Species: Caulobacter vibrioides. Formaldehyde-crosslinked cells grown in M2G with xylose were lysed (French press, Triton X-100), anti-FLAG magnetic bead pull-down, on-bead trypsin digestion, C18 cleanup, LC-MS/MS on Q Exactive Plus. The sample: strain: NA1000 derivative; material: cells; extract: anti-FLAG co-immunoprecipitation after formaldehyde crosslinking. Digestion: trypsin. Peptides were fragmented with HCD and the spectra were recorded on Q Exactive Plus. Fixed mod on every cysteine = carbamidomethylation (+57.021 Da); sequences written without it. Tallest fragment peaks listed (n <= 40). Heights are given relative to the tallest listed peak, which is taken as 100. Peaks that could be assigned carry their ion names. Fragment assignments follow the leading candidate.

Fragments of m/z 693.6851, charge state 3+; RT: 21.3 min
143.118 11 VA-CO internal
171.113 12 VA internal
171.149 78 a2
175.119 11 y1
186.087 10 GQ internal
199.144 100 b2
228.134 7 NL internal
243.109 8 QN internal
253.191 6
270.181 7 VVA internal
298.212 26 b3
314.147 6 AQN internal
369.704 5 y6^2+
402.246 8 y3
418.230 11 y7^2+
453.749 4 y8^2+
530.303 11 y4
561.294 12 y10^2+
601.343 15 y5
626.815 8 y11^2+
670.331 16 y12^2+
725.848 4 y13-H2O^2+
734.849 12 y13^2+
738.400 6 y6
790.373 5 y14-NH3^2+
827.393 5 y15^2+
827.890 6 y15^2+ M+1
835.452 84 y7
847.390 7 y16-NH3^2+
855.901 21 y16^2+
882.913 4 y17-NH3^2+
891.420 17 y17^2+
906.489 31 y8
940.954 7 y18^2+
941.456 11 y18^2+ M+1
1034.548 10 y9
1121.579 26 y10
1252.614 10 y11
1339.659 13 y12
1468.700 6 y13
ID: VVVAGGQESMSQAPHAQNLR
Match confidence: 0.99
Formula: C86H143N29O29S | Bonds covered: 16 of 19 | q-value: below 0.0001 | Protein match: Acetyl-CoA acetyltransferase (CCNA_00544, A0A0H3C5Q0) | Protein positions: 109-128 | Species: Caulobacter vibrioides